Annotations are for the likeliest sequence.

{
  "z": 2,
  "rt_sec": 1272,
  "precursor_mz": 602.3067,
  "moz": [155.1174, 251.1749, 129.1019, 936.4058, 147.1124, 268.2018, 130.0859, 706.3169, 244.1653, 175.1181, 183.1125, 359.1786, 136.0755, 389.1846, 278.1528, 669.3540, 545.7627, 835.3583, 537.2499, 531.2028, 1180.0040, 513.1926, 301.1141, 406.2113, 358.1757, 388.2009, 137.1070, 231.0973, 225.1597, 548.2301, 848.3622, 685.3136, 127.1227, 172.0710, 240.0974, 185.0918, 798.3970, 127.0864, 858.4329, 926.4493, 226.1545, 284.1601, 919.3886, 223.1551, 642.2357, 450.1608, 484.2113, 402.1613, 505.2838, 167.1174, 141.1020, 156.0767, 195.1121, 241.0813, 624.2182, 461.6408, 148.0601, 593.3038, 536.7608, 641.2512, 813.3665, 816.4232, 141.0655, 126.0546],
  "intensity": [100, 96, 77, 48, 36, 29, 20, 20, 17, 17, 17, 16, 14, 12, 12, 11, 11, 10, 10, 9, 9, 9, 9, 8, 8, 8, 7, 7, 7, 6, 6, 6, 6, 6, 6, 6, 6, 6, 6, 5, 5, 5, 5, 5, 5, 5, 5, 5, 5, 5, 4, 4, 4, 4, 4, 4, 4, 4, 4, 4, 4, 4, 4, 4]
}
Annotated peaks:
y1 +K: 147.1124
y2 +M: 278.1528
y3 +Q: 406.2113
y6 +GNE: 706.3169
y7 +E: 835.3583
y8 +T: 936.4058
b2 +[+26.0157]-LK: 268.2018
b6: 669.3540
b7 +E: 798.3970
b8 +Q: 926.4493
y1-H2O: 129.1019
y1-NH3: 130.0859
y3-H2O: 388.2009
y3-NH3: 389.1846
y8-NH3: 919.3886
b2-NH3: 251.1749
prec-H2O++: 593.3038
int(EGN): 301.1141
int(TEGN): 402.1613
Peptide call: [+26.0157]-LKTEGNEQMK (medium)
Precursor neutral mass: 1202.599 Da

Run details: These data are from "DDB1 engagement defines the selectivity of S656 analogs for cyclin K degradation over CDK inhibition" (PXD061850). The sample was sourced from Homo sapiens. Recorded for this sample: strain: OCI-AML5; material: cells. enzyme=trypsin. Spectra were acquired by HCD fragmentation; the instrument was Q Exactive HF.